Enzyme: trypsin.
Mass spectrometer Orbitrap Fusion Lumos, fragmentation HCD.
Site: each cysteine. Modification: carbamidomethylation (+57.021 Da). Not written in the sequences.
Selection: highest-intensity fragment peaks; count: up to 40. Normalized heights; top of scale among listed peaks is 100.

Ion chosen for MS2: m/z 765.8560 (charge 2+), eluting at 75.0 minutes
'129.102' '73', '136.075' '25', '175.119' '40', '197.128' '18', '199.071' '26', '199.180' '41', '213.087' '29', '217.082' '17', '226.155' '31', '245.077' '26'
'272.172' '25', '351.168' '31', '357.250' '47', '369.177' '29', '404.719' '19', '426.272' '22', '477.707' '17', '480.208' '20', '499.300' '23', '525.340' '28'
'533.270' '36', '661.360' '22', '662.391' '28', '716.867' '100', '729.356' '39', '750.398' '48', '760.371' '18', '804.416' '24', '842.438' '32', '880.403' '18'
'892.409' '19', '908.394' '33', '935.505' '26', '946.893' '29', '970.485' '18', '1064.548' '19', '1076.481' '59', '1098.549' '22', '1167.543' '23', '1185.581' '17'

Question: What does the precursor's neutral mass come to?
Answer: 1529.697 Da, found by subtracting 1.00728 from the m/z and multiplying the difference by 2.

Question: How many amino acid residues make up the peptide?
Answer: Residues: 13.

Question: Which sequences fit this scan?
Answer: [-17.0265]-QLGSECLHVS[+79.9663]PKI 0.99

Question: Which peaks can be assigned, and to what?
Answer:
mz,ion
716.867,p-H3PO4^2+
1076.481,b10-H3PO4
357.250,y3
908.394,b8
351.168,b4-H2O
226.155,internal PK
369.177,b4
525.340,y5-H3PO4
662.391,y6-H3PO4
199.071,internal SE-H2O
935.505,y8-H3PO4
661.360,y12-H3PO4^2+
426.272,y4-H3PO4
480.208,b5-H2O
1064.548,y9-H3PO4
760.371,y6
880.403,a8
197.128,a2
217.082,internal SE

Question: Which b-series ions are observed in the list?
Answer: b4 and b8.

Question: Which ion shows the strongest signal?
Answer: The peak at m/z 716.867 comes from p-H3PO4^2+, that is, the whole peptide after loss of phosphoric acid.

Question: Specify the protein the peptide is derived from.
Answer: Acyl-coenzyme A thioesterase 1 (Acot1, O55137), residues 407 to 419.